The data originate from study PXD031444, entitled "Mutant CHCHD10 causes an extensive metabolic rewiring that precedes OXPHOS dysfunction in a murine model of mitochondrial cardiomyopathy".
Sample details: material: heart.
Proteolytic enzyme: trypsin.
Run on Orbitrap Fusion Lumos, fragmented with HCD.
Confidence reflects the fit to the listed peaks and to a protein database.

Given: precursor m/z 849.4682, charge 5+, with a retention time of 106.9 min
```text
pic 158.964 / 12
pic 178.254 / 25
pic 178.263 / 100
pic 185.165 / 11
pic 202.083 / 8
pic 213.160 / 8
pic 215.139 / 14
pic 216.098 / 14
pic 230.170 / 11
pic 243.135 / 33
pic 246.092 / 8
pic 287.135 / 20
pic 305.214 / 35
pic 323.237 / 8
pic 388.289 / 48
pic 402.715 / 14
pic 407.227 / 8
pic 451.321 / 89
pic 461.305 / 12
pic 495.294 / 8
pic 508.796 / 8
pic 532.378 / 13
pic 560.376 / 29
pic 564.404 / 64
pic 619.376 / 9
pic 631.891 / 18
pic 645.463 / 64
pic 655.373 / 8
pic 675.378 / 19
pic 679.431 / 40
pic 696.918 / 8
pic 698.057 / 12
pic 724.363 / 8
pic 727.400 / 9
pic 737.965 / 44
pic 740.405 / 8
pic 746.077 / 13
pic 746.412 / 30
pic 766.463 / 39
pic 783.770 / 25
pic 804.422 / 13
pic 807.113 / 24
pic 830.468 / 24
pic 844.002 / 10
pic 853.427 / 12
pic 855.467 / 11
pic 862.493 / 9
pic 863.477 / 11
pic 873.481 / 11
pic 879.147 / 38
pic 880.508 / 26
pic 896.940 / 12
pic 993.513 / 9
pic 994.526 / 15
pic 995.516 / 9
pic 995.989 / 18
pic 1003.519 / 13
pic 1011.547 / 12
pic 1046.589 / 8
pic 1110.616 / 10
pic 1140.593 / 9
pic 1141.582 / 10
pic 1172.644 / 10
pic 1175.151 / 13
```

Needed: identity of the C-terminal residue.
K = lysine.

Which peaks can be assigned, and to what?
451.321 y(1) +K[+304.2071], 564.404 y(2) +L, 679.431 y(3) +D, 766.463 y(4) +S, 880.508 y(5) +N, 1011.547 y(6) +M, 1140.593 y(7) +E, 213.160 b(2) +IV, 645.463 b(3) +K[+304.2071], 323.237 b(3)++, 737.965 b(8)++, 844.002 b(10)++ +PD, 1046.589 b(13)++ +EFE, 698.057 b(13)+++, 746.077 b(15)+++ +SG, 1175.151 b(16)++ +I, 783.770 b(16)+++, 855.467 b(18)+++ +SQ, 879.147 b(19)+++ +A, 862.493 y(5)-H2O, 863.477 y(5)-NH3, 994.526 y(6)-NH3, 185.165 a(2), 202.083 NS internal, 215.139 LE-CO internal, 216.098 SQ internal, 243.135 LE internal, 246.092 MN internal, 287.135 SQA internal, 532.378 VK[+304.2071] internal, 619.376 GEK[+304.2071] internal, 830.468 PNGEK[+304.2071] internal, 305.214 intact tag, 746.412 b(15)+++ iso1

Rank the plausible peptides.
IVK[+304.2071]PNGEK[+304.2071]PDEFESGISQALLELEMNSDLK[+304.2071] (prob. 99%)